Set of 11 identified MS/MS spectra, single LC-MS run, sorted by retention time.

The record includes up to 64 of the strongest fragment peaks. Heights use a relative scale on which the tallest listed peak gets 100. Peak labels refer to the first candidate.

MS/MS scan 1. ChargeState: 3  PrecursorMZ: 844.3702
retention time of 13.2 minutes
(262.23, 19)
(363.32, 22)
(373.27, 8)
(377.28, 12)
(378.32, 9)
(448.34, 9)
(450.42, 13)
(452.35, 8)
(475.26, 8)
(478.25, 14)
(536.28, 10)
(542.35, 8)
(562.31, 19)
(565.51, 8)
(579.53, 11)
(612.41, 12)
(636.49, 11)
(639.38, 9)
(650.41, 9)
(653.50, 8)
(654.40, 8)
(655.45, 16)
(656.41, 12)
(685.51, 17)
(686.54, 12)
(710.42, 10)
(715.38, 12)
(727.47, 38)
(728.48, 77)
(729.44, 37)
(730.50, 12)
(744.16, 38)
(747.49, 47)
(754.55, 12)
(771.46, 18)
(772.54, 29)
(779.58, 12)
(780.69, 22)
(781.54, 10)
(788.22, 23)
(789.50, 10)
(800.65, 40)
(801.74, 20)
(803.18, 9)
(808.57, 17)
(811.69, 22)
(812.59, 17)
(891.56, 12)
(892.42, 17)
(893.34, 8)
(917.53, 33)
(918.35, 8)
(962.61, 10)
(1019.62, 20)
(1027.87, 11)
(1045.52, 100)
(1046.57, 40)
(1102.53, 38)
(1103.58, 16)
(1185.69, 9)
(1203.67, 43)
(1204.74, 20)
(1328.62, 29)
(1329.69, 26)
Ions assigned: [(363.32, "y3+ +STR"), (478.25, "y4+ +D"), (650.41, "y6+ +AT"), (747.49, "y7+ +P"), (962.61, "y9+ +QS"), (1019.62, "y10+ +G"), (1203.67, "y12+ +PS"), (715.38, "y14++ +PE"), (744.16, "y15++ +G"), (779.58, "y16++ +A"), (475.26, "b3+ +[Acetyl]-M[Oxidation]ER"), (562.31, "b4+ +S"), (917.53, "b7+ +PEE"), (1045.52, "b9+ +GA"), (1102.53, "b10+ +G"), (1328.62, "b12+ +PE"), (1027.87, "b20++"), (1185.69, "y12-H2O+"), (918.35, "b7+ 13C"), (1046.57, "b9+ 13C"), (1103.58, "b10+ 13C"), (1204.74, "y12+ 13C"), (1329.69, "b12+ 13C")]
Best candidate: [Acetyl]-M[Oxidation]ERSPEEGAGPEPSGQSPATDSTR
P(correct): 99%
Next best: none close
Precursor error: +0.4 ppm
Share of listed intensity explained: 46%
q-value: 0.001

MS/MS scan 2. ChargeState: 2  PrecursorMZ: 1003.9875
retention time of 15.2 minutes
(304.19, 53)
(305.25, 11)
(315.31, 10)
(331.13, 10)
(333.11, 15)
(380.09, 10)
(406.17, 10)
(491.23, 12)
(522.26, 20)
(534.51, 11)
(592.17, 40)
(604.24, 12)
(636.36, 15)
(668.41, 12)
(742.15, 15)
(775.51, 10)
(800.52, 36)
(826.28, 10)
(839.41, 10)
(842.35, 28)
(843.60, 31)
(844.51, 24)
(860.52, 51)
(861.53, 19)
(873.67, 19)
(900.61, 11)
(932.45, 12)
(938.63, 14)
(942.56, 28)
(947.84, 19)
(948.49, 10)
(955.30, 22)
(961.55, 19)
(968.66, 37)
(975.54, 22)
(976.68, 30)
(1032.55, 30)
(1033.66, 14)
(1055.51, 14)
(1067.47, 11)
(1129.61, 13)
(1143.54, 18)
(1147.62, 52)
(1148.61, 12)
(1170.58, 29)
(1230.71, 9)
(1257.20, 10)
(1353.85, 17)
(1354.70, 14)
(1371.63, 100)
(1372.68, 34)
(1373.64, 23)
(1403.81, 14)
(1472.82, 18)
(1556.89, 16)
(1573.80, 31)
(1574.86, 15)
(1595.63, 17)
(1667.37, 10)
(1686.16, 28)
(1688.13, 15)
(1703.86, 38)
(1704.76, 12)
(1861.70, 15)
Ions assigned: [(304.19, "y2+ +ER"), (604.24, "y5+ +QGD"), (860.52, "y7+ +QQ"), (1371.63, "y12+"), (1472.82, "y13+ +T"), (1573.80, "y14+ +T"), (636.36, "b3+ +[iTRAQ8plex]-ETT"), (1147.62, "b8+"), (1403.81, "b10+ +QQ"), (1703.86, "b13+ +QGD"), (1143.54, "y10-H2O+"), (1129.61, "b8-H2O+"), (406.17, "a1+"), (975.54, "b6+ or y8+"), (1032.55, "b7+ or y9+"), (861.53, "y7+ 13C"), (1148.61, "b8+ 13C"), (1372.68, "y12+ 13C"), (1574.86, "y14+ 13C"), (1704.76, "b13+ 13C")]
Best candidate: [iTRAQ8plex]-ETTPLEGDQQQGDER
P(correct): 90%
Next best: none close
Precursor error: +5.4 ppm
Share of listed intensity explained: 42%
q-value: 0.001

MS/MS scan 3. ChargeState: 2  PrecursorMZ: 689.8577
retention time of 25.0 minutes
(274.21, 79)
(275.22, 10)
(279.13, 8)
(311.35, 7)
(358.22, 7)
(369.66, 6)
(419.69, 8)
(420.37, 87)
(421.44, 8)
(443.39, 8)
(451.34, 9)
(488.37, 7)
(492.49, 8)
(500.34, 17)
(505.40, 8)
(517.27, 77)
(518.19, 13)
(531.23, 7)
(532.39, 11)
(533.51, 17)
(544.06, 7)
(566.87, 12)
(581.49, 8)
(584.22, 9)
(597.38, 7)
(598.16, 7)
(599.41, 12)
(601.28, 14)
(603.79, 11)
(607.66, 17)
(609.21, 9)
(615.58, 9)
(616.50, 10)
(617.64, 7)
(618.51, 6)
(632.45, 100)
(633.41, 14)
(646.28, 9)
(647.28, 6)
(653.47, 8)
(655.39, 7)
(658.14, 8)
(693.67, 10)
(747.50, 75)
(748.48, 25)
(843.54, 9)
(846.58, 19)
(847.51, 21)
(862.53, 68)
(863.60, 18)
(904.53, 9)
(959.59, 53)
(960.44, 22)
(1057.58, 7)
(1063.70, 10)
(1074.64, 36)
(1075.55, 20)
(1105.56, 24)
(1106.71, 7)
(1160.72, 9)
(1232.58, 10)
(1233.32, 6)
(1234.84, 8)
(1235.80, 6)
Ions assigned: [(274.21, "y2+ +VR"), (517.27, "y4+ +NE"), (846.58, "y7+ +VDD"), (959.59, "y8+ +I"), (420.37, "b1+ +[iTRAQ8plex]-D"), (533.51, "b2+ +I"), (862.53, "b5+ +VDD"), (1105.56, "b7+ +NE"), (500.34, "y4-NH3+"), (505.40, "a2+"), (632.45, "y5+ or b3+"), (747.50, "y6+ or b4+"), (421.44, "b1+ 13C"), (518.19, "y4+ 13C"), (863.60, "b5+ 13C"), (960.44, "y8+ 13C"), (1106.71, "b7+ 13C")]
Best candidate: [iTRAQ8plex]-DIVDDNEVR
P(correct): 98%
Next best: none close
Precursor error: -2.5 ppm
Share of listed intensity explained: 59%
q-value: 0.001

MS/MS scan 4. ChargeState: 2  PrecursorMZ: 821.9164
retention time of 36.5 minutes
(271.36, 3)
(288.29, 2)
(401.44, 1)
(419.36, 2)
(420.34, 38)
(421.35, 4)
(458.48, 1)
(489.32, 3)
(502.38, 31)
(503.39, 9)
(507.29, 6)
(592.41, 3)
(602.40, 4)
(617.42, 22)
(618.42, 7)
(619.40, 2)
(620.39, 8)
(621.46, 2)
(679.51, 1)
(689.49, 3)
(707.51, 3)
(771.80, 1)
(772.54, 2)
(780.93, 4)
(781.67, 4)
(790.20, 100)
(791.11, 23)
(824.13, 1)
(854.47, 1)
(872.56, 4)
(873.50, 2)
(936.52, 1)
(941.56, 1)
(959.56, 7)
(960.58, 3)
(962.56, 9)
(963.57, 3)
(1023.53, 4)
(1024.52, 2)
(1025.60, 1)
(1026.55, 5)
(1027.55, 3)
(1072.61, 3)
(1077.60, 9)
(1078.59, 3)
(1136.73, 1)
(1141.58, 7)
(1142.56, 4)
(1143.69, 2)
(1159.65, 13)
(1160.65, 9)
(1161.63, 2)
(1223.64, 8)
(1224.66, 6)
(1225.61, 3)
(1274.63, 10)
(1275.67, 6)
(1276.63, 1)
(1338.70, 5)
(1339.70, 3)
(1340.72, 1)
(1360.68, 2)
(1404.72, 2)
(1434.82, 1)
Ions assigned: [(288.29, "y2+ +LR"), (502.38, "y4+ +TL"), (617.42, "y5+ +D"), (1023.53, "y9+"), (1223.64, "y11+ +SL"), (420.34, "b1+ +[iTRAQ8plex]-D"), (507.29, "b2+ +S"), (620.39, "b3+ +L"), (707.51, "b4+ +S"), (854.47, "b5+ +M[Oxidation]"), (1026.55, "b7+ +GD"), (1141.58, "b8+ +D"), (489.32, "b2-H2O+"), (602.40, "b3-H2O+"), (689.49, "b4-H2O+"), (1338.70, "b10-NH3+"), (592.41, "a3+"), (421.35, "b1+ 13C"), (503.39, "y4+ 13C"), (618.42, "y5+ 13C"), (621.46, "b3+ 13C"), (1024.52, "y9+ 13C"), (1027.55, "b7+ 13C"), (1142.56, "b8+ 13C"), (1339.70, "b10-NH3+ 13C")]
Best candidate: [iTRAQ8plex]-DSLSM[Oxidation]GDDTLLR
P(correct): 99%
Next best: none close
Precursor error: -0.2 ppm
Share of listed intensity explained: 43%
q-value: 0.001

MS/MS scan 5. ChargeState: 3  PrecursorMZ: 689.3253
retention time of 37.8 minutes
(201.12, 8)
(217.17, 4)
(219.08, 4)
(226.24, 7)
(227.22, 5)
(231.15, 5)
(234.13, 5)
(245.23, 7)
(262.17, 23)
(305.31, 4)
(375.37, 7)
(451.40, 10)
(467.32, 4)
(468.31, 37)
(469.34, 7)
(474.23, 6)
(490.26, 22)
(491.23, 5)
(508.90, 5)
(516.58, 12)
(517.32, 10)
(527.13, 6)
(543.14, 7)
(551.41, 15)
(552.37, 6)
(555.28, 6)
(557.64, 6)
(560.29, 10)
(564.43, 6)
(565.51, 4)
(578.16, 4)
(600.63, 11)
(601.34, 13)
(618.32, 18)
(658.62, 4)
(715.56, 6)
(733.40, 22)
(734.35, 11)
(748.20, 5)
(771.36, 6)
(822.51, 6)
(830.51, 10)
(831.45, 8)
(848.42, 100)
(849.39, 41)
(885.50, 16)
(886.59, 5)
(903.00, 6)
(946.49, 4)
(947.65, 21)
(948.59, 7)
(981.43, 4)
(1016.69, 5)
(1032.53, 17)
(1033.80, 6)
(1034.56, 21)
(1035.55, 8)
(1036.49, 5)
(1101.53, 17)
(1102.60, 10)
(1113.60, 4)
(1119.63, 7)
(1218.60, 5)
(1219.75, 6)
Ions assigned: [(262.17, "y2+ +SR"), (375.37, "y3+ +L"), (490.26, "y4+ +D"), (618.32, "y5+ +Q"), (733.40, "y6+ +D"), (848.42, "y7+ +D"), (474.23, "y8++ +V"), (1034.56, "y9+ +S"), (468.31, "b1+ +[iTRAQ8plex]-Y"), (555.28, "b2+ +S"), (771.36, "b4+ +ES"), (885.50, "b5+ +N"), (1032.53, "b6+ +F"), (1119.63, "b7+ +S"), (560.29, "b7++"), (1218.60, "b8+ +V"), (903.00, "b13++"), (946.49, "b14++ +S"), (245.23, "y2-NH3+"), (1101.53, "b7-H2O+"), (551.41, "b7-H2O++"), (469.34, "b1+ 13C"), (491.23, "y4+ 13C"), (734.35, "y6+ 13C"), (849.39, "y7+ 13C"), (886.59, "b5+ 13C"), (1035.55, "y9+ 13C"), (1102.60, "b7-H2O+ 13C")]
Best candidate: [iTRAQ8plex]-YSESNFSVDDQDLSR
P(correct): 99%
Next best: none close
Precursor error: -0.1 ppm
Share of listed intensity explained: 65%
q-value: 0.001

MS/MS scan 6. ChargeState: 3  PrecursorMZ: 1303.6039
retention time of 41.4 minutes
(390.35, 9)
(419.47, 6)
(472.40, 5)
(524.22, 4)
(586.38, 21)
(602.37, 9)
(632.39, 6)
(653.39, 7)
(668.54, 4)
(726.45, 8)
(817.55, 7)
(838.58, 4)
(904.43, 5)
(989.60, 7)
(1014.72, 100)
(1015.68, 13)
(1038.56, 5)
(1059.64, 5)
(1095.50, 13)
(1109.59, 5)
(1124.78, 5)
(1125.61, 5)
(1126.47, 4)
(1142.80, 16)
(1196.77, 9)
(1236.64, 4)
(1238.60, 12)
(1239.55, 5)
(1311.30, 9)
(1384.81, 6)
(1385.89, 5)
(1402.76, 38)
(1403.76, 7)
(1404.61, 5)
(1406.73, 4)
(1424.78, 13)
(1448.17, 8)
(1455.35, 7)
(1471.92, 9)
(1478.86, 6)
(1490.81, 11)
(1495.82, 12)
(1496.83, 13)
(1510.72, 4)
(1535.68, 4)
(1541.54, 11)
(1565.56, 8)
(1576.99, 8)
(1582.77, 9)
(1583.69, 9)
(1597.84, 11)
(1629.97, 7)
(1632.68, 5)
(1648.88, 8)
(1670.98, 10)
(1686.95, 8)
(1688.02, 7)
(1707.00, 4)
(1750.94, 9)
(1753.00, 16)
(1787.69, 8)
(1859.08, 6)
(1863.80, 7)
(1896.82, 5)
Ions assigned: [(390.35, "y3+ +SQR"), (586.38, "y5+ +PV"), (1014.72, "y9+"), (1142.80, "y10+ +Q"), (653.39, "y11++ +Y"), (1402.76, "y12+ +P"), (1576.99, "y14+ +SS"), (419.47, "b2+ +[iTRAQ8plex]-GG"), (1109.59, "b8+"), (1238.60, "b9+ +E"), (1424.78, "b11+ +GE"), (1495.82, "b12+ +A"), (1582.77, "b13+ +S"), (1059.64, "b18++"), (1448.17, "b26++"), (1496.83, "b27++ +P"), (1597.84, "b29++ +TT"), (472.40, "y4-NH3+"), (1124.78, "y10-H2O+"), (1125.61, "y10-NH3+"), (1471.92, "y13-H2O+"), (1629.97, "y15-H2O+"), (1686.95, "y16-H2O+"), (1406.73, "b11-H2O+"), (1753.00, "b15-H2O+"), (1859.08, "b34-H2O++"), (1015.68, "y9+ 13C"), (1126.47, "y10-NH3+ 13C"), (1239.55, "b9+ 13C"), (1403.76, "y12+ 13C"), (1583.69, "b13+ 13C"), (1688.02, "y16-H2O+ 13C")]
Best candidate: [iTRAQ8plex]-GGEELDGFEGEASSTSM[Oxidation]ISGASSPYQPTTEPVSQR
P(correct): 90%
Next best: none close
Precursor error: +1.3 ppm
Share of listed intensity explained: 65%
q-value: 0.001

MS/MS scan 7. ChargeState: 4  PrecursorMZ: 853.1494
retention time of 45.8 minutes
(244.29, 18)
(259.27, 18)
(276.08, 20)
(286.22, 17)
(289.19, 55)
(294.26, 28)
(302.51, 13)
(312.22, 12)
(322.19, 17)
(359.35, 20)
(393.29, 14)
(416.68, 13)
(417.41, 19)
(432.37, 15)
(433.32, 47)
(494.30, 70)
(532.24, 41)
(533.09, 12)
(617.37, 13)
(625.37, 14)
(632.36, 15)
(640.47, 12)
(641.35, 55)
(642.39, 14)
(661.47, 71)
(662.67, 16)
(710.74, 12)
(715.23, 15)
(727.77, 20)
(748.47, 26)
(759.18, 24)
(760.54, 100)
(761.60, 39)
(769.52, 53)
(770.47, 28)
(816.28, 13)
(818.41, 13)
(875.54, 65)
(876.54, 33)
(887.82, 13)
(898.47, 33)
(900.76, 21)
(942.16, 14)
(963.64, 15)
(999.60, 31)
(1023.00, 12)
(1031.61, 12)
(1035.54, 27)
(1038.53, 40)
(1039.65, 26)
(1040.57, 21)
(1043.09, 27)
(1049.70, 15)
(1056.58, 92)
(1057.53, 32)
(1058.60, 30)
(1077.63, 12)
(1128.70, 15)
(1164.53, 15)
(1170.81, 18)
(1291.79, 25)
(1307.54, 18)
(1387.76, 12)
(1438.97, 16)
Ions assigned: [(322.19, "y2+ +M[Oxidation]R"), (393.29, "y3+ +A"), (494.30, "y4+ +T"), (641.35, "y5+ +F"), (769.52, "y6+ +Q"), (898.47, "y7+ +E"), (999.60, "y8+ +T"), (1056.58, "y9+ +G"), (433.32, "b1+ +[iTRAQ8plex]-Q"), (661.47, "b3+ +VE"), (760.54, "b4+ +V"), (875.54, "b5+ +D"), (1035.54, "b6+ +C[Carbamidomethyl]"), (1291.79, "b8+ +QQ"), (1038.53, "y9-H2O+"), (642.39, "y5+ 13C"), (662.67, "b3+ 13C"), (761.60, "b4+ 13C"), (770.47, "y6+ 13C"), (876.54, "b5+ 13C"), (1039.65, "y9-H2O+ 13C"), (1057.53, "y9+ 13C")]
Best candidate: [iTRAQ8plex]-QVEVDC[Carbamidomethyl]QQC[Carbamidomethyl]M[Oxidation]LEILDTAGTEQFTAM[Oxidation]R
P(correct): 99%
Next best: none close
Precursor error: +2.1 ppm
Share of listed intensity explained: 55%
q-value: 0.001

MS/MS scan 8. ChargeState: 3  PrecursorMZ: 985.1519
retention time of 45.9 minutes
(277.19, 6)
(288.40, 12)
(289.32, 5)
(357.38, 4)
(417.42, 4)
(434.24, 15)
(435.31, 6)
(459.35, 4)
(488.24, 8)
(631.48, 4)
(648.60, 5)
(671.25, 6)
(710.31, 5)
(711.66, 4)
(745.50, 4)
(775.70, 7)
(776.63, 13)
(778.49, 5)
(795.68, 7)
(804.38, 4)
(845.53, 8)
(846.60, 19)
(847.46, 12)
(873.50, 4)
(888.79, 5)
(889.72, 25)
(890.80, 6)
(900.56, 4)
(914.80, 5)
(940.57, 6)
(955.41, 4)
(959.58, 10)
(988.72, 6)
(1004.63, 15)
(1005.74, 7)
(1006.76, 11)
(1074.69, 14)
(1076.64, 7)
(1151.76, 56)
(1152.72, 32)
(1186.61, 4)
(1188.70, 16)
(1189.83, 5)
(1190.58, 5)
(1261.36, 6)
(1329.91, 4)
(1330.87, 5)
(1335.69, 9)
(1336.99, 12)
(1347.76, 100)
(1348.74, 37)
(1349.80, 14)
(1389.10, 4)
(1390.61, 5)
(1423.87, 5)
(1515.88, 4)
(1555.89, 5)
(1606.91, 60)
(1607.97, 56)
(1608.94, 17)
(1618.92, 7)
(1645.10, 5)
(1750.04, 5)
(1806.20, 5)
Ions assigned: [(288.40, "y2+ +LR"), (417.42, "y3+ +E"), (488.24, "y4+ +A"), (745.50, "y6+ +QE"), (846.60, "y7+ +T"), (959.58, "y8+ +I"), (1074.69, "y9+ +D"), (1335.69, "y11+ +FN"), (1606.91, "y14+ +PSS"), (434.24, "b1+ +[iTRAQ8plex]-E"), (776.63, "b5+"), (889.72, "b6+ +L"), (1004.63, "b7+ +D"), (1151.76, "b8+ +M[Oxidation]"), (1347.76, "b10+ +PV"), (1618.92, "b13+ +PSS"), (940.57, "b15++ +FN"), (1329.91, "b10-H2O+"), (1188.70, "y10+ or y21++"), (435.31, "b1+ 13C"), (847.46, "y7+ 13C"), (890.80, "b6+ 13C"), (1005.74, "b7+ 13C"), (1152.72, "b8+ 13C"), (1348.74, "b10+ 13C"), (1607.97, "y14+ 13C")]
Best candidate: [iTRAQ8plex]-ESGPTLDM[Oxidation]PVPSSFNDITQEAELR
P(correct): 99%
Next best: none close
Precursor error: +0.3 ppm
Share of listed intensity explained: 71%
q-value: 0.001

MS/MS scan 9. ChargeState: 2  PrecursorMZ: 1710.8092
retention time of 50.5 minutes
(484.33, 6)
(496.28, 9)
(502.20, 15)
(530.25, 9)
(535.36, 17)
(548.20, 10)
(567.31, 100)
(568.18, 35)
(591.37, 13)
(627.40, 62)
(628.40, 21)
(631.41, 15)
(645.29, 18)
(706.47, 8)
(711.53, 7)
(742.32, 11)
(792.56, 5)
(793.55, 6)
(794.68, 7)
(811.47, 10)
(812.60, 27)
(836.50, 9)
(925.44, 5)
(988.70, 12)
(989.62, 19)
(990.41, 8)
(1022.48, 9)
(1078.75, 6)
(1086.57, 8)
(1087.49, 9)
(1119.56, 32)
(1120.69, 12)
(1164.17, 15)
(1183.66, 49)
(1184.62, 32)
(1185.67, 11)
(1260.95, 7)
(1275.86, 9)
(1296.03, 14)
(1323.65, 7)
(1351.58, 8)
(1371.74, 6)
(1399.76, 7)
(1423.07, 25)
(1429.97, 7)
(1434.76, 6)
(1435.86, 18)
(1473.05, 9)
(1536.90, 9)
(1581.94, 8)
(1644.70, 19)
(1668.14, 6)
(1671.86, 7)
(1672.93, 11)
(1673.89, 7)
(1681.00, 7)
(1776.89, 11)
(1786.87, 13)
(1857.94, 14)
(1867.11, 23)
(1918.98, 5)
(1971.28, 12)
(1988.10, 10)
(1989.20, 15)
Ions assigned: [(989.62, "y8+"), (1086.57, "y9+ +P"), (1183.66, "y10+ +P"), (567.31, "b2+ +[iTRAQ8plex]-FD"), (811.47, "b4+ +PF"), (1078.75, "b7+ +GPI"), (1323.65, "b10+ +GTS"), (1988.10, "b17+"), (1119.56, "b19++ +HL"), (793.55, "b4-H2O+"), (1536.90, "a13+"), (568.18, "b2+ 13C"), (1184.62, "y10+ 13C"), (1989.20, "b17+ 13C")]
Best candidate: [iTRAQ8plex]-FDPFGPIGTSPSGPNPDHLPPPGYDDM[Oxidation]YL
P(correct): 90%
Next best: none close
Precursor error: +2.2 ppm
Share of listed intensity explained: 36%
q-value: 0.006

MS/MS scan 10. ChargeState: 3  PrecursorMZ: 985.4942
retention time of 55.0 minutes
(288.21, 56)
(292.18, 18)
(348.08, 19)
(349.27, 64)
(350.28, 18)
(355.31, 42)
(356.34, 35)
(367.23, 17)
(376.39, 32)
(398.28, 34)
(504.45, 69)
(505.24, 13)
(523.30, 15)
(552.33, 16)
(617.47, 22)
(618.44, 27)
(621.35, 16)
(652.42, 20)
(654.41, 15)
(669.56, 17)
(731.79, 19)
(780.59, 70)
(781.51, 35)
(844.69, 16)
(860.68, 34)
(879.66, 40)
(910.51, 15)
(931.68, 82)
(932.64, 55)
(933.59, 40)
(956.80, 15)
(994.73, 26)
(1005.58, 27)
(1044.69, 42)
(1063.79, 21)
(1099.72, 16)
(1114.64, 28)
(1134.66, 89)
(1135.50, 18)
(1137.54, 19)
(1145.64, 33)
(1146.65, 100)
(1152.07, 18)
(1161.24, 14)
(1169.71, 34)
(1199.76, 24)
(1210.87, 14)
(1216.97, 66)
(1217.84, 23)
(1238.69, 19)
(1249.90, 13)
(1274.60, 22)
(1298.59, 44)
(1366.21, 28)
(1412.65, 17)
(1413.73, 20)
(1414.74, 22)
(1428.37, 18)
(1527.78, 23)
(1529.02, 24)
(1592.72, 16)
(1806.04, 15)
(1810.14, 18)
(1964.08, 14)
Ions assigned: [(288.21, "y2+ +LR"), (504.45, "y4+ +SE"), (617.47, "y5+ +L"), (844.69, "y7+ +NI"), (931.68, "y8+ +S"), (1044.69, "y9+ +I"), (1145.64, "y10+ +T"), (1152.07, "y20++"), (376.39, "b1+ +[iTRAQ8plex]-A"), (523.30, "b2+ +F"), (652.42, "b3+ +E"), (780.59, "b4+ +Q"), (1005.58, "b6+ +PQ"), (1134.66, "b7+ +E"), (1412.65, "b9+ +YD"), (1527.78, "b10+ +D"), (1810.14, "b13+ +PNA"), (1169.71, "b18++"), (1199.76, "y11-NH3+"), (1216.97, "y21++ or y11+"), (781.51, "b4+ 13C"), (932.64, "y8+ 13C"), (1135.50, "b7+ 13C")]
Best candidate: [iTRAQ8plex]-AFEQPQEYDDPNATISNILSELR
P(correct): 99%
Next best: none close
Precursor error: -0.1 ppm
Share of listed intensity explained: 46%
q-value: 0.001

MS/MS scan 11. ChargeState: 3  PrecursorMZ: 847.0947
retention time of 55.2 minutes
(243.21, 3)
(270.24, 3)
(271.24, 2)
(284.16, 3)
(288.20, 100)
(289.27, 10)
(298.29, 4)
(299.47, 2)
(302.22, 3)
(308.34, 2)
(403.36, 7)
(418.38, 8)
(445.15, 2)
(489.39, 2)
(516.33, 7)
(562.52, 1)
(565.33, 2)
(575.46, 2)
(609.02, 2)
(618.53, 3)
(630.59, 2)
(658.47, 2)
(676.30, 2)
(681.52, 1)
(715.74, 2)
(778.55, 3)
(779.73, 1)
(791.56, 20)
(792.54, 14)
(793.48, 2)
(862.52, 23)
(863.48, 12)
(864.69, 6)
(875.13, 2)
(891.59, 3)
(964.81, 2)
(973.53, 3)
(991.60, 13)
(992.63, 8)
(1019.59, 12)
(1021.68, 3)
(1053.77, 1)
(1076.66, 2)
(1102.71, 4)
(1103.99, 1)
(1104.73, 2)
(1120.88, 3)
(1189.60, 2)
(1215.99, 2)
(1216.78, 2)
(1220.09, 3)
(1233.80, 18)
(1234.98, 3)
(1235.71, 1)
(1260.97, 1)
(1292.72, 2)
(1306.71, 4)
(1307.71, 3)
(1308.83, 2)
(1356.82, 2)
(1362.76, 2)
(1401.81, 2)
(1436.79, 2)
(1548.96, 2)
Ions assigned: [(288.20, "y2+ +LR"), (403.36, "y3+ +D"), (516.33, "y4+ +L"), (676.30, "y5+ +C[Carbamidomethyl]"), (791.56, "y6+ +D"), (862.52, "y7+ +A"), (991.60, "y8+ +E"), (1104.73, "y9+ +L"), (1306.71, "y11+ +SD"), (418.38, "b1+ +[iTRAQ8plex]-I"), (489.39, "b2+ +A"), (618.53, "b3+ +E"), (778.55, "b4+ +C[Carbamidomethyl]"), (891.59, "b5+ +L"), (1019.59, "b6+ +Q"), (1233.80, "b8+ +TI"), (1548.96, "b11+ +SDL"), (875.13, "b13++ +EA"), (270.24, "y2-H2O+"), (973.53, "y8-H2O+"), (1401.81, "y12-H2O+"), (1102.71, "b7-H2O+"), (779.73, "b4+ 13C"), (863.48, "y7+ 13C"), (992.63, "y8+ 13C"), (1234.98, "b8+ 13C"), (1307.71, "y11+ 13C")]
Best candidate: [iTRAQ8plex]-IAEC[Carbamidomethyl]LQTISDLEADC[Carbamidomethyl]LDLR
P(correct): 99%
Next best: none close
Precursor error: +0.4 ppm
Share of listed intensity explained: 73%
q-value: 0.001

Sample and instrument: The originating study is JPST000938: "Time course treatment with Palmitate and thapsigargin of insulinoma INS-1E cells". Sample species: Rattus rattus. Sample conditions: material: INS-1E insulinoma cells; strain: INS-1E. Enzymatic digestion was performed using trypsin. Mass spectrometer LTQ Orbitrap Velos, fragmentation CID. Fragment m/z values are accurate only to about 0.5.